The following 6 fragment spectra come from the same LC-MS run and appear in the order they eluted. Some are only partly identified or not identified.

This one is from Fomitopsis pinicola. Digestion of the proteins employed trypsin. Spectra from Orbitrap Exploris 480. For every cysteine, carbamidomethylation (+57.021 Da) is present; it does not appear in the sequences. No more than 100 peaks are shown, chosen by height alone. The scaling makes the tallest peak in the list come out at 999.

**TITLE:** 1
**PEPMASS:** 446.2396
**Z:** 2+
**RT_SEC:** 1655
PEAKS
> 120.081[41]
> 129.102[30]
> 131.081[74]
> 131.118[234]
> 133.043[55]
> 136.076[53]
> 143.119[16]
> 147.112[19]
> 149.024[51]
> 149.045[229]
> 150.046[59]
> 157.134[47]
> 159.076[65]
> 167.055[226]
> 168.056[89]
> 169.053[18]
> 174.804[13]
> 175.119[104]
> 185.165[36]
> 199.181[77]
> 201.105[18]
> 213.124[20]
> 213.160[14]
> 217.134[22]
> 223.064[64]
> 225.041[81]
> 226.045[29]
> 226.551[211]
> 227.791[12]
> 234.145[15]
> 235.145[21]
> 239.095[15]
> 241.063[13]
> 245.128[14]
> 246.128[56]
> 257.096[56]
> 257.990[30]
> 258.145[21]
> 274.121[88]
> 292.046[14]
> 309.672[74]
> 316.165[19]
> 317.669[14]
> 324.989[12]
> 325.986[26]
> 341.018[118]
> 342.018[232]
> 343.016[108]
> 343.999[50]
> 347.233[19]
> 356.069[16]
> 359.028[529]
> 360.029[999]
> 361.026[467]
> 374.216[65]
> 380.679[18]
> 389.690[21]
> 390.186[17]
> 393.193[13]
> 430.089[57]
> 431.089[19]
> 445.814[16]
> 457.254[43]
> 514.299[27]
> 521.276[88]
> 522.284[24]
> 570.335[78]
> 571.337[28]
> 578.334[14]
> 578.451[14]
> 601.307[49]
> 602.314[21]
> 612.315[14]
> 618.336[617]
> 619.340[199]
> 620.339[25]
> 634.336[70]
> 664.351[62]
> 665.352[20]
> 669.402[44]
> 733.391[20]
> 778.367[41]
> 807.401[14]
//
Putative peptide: SAVLQM(+15.99)AR
How sure: 90%
PTMs: oxidation on M6 | Elemental formula: C36H66N12O12S | Matched intensity: 8% | Backbone bonds with an ion: 4 of 7
Identified fragments: 131.081 is a2; 159.076 is b2; 175.119 is y1; 258.145 is b3; 317.669 is y5++; 393.193 is y3; 457.254 is y4-CH4SO; 570.335 is y5-CH4SO; 571.337 is y5-CH4SO M+1; 634.336 is y5; 669.402 is y6-CH4SO; 733.391 is y6

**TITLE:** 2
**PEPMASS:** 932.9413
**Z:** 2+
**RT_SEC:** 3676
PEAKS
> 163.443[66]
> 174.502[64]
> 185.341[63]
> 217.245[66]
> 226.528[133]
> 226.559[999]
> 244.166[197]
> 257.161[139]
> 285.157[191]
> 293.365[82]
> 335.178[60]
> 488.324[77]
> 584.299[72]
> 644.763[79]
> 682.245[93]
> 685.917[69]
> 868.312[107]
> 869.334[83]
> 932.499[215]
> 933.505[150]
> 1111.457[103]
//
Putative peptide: AGGVVEAAVCYSGDVADPK
How sure: 60%
Identified fragments: 244.166 is y2; 257.161 is a4; 285.157 is b4; 584.299 is b7; 1111.457 is y10

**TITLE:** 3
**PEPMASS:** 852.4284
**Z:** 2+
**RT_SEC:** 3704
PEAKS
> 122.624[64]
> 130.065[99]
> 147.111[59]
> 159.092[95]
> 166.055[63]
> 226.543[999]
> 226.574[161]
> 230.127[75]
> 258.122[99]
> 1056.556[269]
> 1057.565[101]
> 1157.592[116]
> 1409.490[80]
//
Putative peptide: WASTTTPEAIDAEIAK
How sure: 90%
PTMs: none | Elemental formula: C75H118N18O27 | Matched intensity: 36% | Backbone bonds with an ion: 4 of 15
Identified fragments: 147.111 is y1; 159.092 is Imm-W; 230.127 is a2; 258.122 is b2; 1056.556 is y10; 1057.565 is y10 M+1; 1157.592 is y11

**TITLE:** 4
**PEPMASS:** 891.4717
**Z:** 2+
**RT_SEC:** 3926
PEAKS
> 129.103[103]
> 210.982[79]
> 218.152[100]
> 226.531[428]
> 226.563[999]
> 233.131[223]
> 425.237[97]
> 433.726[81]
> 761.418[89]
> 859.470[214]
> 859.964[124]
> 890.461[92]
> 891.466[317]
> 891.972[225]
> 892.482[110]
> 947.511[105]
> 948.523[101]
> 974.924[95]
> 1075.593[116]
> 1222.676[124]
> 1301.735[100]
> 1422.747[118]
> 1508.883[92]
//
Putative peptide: M(+15.99)IVEAFKESLETGLAK
How sure: 90%
PTMs: oxidation on M1 | Elemental formula: C79H132N18O26S | Matched intensity: 24% | Backbone bonds with an ion: 6 of 15
Identified fragments: 129.103 is y1-H2O; 218.152 is y2; 233.131 is a2; 761.418 is y14++; 947.511 is y9; 1075.593 is y10; 1222.676 is y11; 1422.747 is y13

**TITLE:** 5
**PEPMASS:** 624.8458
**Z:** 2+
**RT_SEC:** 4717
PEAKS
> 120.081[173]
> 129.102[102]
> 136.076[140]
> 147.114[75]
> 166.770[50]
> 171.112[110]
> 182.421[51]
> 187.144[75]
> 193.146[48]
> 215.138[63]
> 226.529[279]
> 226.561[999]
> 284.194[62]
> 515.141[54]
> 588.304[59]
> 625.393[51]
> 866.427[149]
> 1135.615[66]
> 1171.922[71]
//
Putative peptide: IGLVDDAFALSK
How sure: 90%
PTMs: none | Elemental formula: C57H93N13O18 | Matched intensity: 28% | Backbone bonds with an ion: 5 of 11
Identified fragments: 120.081 is Imm-F; 129.102 is y1-H2O; 147.114 is y1; 171.112 is b2; 284.194 is b3; 866.427 is y8; 1135.615 is y11

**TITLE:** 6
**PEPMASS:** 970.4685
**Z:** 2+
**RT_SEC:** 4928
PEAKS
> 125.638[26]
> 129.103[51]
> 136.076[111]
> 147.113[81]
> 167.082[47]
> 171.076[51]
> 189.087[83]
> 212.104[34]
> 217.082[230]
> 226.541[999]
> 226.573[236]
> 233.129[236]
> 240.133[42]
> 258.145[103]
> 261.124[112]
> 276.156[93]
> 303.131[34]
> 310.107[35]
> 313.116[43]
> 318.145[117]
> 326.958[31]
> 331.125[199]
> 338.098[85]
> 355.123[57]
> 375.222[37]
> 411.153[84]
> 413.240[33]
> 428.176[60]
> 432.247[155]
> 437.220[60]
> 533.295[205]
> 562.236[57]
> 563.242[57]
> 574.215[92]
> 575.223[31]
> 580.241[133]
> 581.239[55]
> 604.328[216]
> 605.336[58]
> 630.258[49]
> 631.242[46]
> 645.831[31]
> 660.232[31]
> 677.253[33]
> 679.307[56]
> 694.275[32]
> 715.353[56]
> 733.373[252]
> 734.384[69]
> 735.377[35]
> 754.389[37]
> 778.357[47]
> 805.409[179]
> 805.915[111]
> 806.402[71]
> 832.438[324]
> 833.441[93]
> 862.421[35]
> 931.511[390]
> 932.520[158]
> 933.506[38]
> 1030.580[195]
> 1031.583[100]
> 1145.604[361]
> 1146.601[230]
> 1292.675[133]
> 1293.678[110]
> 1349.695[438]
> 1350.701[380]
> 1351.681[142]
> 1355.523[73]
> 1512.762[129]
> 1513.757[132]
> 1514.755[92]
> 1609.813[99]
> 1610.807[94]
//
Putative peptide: TDNPYGFDVVVEATGVEK
How sure: 99%
PTMs: none | Elemental formula: C86H130N20O31 | Matched intensity: 73% | Backbone bonds with an ion: 16 of 17
Identified fragments: 129.103 is y1-H2O; 136.076 is Imm-Y; 147.113 is y1; 189.087 is a2; 212.104 is internal NP; 217.082 is b2; 233.129 is internal PY-CO; 258.145 is y2-H2O; 261.124 is internal PY; 276.156 is y2; 303.131 is a3; 313.116 is b3-H2O; 318.145 is internal PYG; 331.125 is b3; 375.222 is y3; 411.153 is b4-NH3; 413.240 is internal DVVV; 428.176 is b4; 432.247 is y4; 533.295 is y5; 574.215 is b5-NH3; 575.223 is b5-NH3 M+1; 580.241 is internal PYGFD; 604.328 is y6; 605.336 is y6 M+1; 630.258 is b6-H2O; 631.242 is b6-NH3; 679.307 is internal PYGFDV; 733.373 is y7; 805.409 is y15++; 805.915 is y15++ M+1; 832.438 is y8; 833.441 is y8 M+1; 931.511 is y9; 932.520 is y9 M+1; 1030.580 is y10; 1031.583 is y10 M+1; 1145.604 is y11; 1146.601 is y11 M+1; 1292.675 is y12; 1293.678 is y12 M+1; 1349.695 is y13; 1350.701 is y13 M+1; 1512.762 is y14; 1513.757 is y14 M+1; 1514.755 is y14 M+2; 1609.813 is y15; 1610.807 is y15 M+1